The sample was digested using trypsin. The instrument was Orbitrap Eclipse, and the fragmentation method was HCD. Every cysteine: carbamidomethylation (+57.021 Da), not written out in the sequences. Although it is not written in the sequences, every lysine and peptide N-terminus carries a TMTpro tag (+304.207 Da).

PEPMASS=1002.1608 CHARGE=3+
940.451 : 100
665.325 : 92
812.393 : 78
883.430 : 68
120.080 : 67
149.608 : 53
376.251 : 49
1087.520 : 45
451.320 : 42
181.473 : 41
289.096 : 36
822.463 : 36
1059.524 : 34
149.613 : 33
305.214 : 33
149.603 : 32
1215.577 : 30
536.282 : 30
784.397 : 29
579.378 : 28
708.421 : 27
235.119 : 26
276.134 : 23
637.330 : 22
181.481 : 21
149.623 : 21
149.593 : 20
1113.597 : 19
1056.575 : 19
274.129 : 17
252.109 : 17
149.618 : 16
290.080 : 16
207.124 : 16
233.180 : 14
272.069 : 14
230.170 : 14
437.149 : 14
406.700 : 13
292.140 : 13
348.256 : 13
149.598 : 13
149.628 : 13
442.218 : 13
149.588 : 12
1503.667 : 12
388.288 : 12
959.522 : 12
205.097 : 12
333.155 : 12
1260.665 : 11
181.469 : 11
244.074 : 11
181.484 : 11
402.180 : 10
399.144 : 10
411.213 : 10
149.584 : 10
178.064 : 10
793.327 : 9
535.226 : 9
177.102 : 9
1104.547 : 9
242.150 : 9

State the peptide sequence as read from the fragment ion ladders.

The precursor sits at m/z 1002.1608 with charge 3+, so the neutral mass is 3003.461 Da.

From the C-terminus, the y series, with water plus one proton (19.018) as its origin:
y1 451.320: +432.302 = K(+304.21)
y2 579.378: +128.058 = Q
y3 708.421: +129.043 = E
y4 822.463: +114.042 = N
y5 959.522: +137.059 = H
y6 1056.575: +97.053 = P
y7 1113.597: +57.022 = G
y8 1260.665: +147.068 = F
Interval from the last y ion to the full peptide (MH+): 1743.80 = a stretch of undetermined residues

From a start of one proton (1.007), the b ions read from the N-terminal end:
b1 376.251: +375.244 = A with the terminal +304.21
b2 536.282: +160.031 = C(+57.02)
b3 665.325: +129.043 = E
b4 812.393: +147.068 = F
b5 883.430: +71.037 = A
b6 940.451: +57.021 = G
b7 1087.520: +147.069 = F
b8 1215.577: +128.057 = Q
b10 1503.667: +288.090 = perhaps C(+57.02) + Q (order unknown)

Across the two ladders, b 1503.667 to the complement of y 1260.665: 241.14 = perhaps L/I + Q (order unknown)

These steps get as far as ACEFAGFQ[288.090][241.14]FGPHNEQK, leaving the gaps open.

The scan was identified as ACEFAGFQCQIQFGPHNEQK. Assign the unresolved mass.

The gap of 288.090 is C[+57.0215]Q, calculated 288.089.
The gap of 241.14 is IQ, calculated 241.143.
Total: 3003.462 Da calculated, 3003.461 Da from the precursor.

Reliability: 99%
What each peak is: 120.080 [imm F], 177.102 [int(GF-CO)], 205.097 [int(GF)], 207.124 [int(PH-CO)], 235.119 [int(PH)], 242.150 [int(QI)], 252.109 [int(HN)], 272.069 [int(CE-H2O)], 276.134 [int(FQ)], 289.096 [int(QC)], 290.080 [int(CE)], 292.140 [int(GPH)], 305.214 [whole tag], 333.155 [int(GFQ)], 348.256 [a1], 376.251 [b1], 402.180 [int(CQI)], 437.149 [int(CEF)], 451.320 [y1], 536.282 [b2], 579.378 [y2], 637.330 [a3], 665.325 [b3], 708.421 [y3], 784.397 [a4], 812.393 [b4], 822.463 [y4], 883.430 [b5], 940.451 [b6], 959.522 [y5], 1056.575 [y6], 1059.524 [a7], 1087.520 [b7], 1113.597 [y7], 1215.577 [b8], 1260.665 [y8], 1503.667 [b10]